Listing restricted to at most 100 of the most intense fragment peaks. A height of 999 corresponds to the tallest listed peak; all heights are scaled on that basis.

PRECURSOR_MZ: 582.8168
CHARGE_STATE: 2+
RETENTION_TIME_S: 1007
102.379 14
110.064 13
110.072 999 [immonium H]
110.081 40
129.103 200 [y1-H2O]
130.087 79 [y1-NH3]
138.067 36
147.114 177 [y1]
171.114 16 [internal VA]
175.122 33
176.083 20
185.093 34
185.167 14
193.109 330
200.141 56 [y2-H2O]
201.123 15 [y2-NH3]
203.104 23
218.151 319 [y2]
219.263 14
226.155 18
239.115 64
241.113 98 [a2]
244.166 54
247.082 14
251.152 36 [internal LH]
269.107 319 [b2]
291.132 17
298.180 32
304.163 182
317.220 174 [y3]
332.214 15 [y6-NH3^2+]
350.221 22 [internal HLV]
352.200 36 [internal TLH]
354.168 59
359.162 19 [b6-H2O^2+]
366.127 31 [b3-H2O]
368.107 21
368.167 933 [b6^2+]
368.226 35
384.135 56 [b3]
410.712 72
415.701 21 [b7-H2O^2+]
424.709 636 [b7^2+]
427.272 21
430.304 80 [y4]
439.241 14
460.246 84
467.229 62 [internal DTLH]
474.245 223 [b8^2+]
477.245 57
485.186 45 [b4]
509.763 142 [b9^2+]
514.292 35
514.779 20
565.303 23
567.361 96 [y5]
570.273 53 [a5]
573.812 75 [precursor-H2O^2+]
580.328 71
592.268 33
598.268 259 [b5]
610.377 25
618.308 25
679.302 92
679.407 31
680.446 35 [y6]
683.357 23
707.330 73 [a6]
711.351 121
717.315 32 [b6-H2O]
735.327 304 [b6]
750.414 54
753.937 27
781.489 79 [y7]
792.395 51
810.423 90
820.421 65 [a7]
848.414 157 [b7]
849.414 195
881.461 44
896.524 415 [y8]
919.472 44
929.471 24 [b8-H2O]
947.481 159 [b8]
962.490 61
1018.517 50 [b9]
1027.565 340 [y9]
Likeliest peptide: HMDTLHLVAK
Conf.: almost certain, 99%
Modifications: none
Elemental formula: C51H85N15O14S
Calculated monoisotopic mass: 1163.6121 Da
Mass error: +5.9 ppm
Intensity explained: 75%
Bonds covered: 9 of 9
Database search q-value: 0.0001
Measured neutral mass: 1163.619 Da
Order taken from the database: none

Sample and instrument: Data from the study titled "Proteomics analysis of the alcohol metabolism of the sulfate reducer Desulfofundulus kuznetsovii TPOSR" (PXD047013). The sample derives from Desulfofundulus sp. TPOSR. Recorded for this sample: strain: TPOSR (DSM 110707); genome: GCF_011393055.1; material: cells; treatment: lactate (20 mM) as electron donor; time: mid-exponential phase. Peptides were generated by digestion with trypsin. Run on Orbitrap Exploris 480, fragmented with HCD.